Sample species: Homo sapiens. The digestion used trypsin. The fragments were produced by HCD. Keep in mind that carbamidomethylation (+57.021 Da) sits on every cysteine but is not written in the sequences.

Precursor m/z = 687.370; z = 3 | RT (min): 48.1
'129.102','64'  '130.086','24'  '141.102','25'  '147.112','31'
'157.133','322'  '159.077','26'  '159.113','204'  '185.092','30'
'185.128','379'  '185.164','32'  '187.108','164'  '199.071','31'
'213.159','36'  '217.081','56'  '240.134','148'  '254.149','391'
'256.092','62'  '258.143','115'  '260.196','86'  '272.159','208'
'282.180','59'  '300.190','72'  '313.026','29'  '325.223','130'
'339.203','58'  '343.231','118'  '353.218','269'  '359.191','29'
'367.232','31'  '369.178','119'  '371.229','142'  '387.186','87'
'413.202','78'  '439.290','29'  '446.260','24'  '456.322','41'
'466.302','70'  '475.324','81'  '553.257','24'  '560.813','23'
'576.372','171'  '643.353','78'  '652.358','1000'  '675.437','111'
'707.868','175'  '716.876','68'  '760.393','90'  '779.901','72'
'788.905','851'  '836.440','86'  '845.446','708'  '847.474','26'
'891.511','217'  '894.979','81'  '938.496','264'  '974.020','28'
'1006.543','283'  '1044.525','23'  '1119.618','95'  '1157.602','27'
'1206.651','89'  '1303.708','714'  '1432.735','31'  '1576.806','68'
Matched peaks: 147.112 is y1 | 260.196 is y2 | 475.324 is y4 | 576.372 is y5 | 675.437 is y6 | 891.511 is y8 | 446.260 is y8^2 | 1006.543 is y9 | 1119.618 is y10 | 1206.651 is y11 | 1303.708 is y12 | 652.358 is y12^2 | 1432.735 is y13 | 716.876 is y13^2 | 760.393 is y14^2 | 1576.806 is y15 | 788.905 is y15^2 | 845.446 is y16^2 | 894.979 is y17^2 | 938.496 is y18^2 | 974.020 is y19^2 | 185.128 is b2 | 272.159 is b3 | 371.229 is b4 | 129.102 is y1-H2O | 130.086 is y1-NH3 | 643.353 is y12-H2O^2 | 707.868 is y13-H2O^2 | 779.901 is y15-H2O^2 | 254.149 is b3-H2O | 353.218 is b4-H2O | 466.302 is b5-H2O | 836.440 is b9-H2O | 157.133 is a2 | 343.231 is a4 | 159.077 is int AS | 159.113 is int SV-CO | 185.092 is int PS | 185.164 is int VL-CO | 187.108 is int SV | 199.071 is int SE-H2O | 213.159 is int VL | 217.081 is int SE | 240.134 is int ASV-H2O | 258.143 is int ASV | 282.180 is int SVL-H2O | 300.190 is int SVL | 387.186 is int LGSE | 413.202 is int PSLD
Leading candidate: LASVLGSEPSLDSEVTSKLK (0.90)
Mods: none
Molecular formula: C89H154N22O33
Matched intensity: 93%
Bond coverage: 17 of 19
Taxon: Homo sapiens
Neutral mass: 2059.088 Da
Stretches of unproven order: S13-E14, S17-K18